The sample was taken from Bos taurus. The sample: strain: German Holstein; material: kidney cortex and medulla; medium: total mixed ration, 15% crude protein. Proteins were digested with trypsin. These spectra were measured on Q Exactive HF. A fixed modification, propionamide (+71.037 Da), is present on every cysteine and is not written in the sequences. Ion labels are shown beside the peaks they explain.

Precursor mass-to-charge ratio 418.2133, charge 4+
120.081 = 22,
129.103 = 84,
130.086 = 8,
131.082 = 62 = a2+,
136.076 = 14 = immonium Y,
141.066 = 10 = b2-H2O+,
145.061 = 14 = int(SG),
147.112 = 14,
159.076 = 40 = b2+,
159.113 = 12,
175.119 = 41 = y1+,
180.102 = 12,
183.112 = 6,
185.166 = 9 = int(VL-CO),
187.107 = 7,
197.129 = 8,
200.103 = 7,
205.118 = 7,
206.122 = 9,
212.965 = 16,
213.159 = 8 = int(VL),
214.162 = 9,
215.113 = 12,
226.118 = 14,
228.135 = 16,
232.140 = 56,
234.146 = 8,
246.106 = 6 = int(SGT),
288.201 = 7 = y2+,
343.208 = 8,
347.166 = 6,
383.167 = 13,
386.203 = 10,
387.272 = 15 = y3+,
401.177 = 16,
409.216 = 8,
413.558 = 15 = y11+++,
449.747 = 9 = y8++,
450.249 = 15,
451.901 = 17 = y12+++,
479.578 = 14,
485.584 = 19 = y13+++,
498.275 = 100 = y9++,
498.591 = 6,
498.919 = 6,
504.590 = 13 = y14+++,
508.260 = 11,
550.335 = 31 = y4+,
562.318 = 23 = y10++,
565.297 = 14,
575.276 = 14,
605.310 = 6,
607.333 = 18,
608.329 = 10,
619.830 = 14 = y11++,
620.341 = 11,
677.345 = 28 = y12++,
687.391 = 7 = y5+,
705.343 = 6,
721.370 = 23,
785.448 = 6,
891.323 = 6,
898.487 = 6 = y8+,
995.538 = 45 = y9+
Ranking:
- ASGTN[+0.9840]DKPGGPHYVLR (98%)
Modifications: deamidation on N5
Formula: C72H112N22O24
Calculated mass: 1668.8220 Da
Intensity explained: 50%
Bond coverage: 12 of 15
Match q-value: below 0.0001
Source protein: Delta-1-pyrroline-5-carboxylate dehydrogenase, mitochondrial (ALDH4A1, A7YWE4)
Residues: 525-540
Species: Bos taurus
Residues whose order the peaks leave open: A1-S2, G9-P11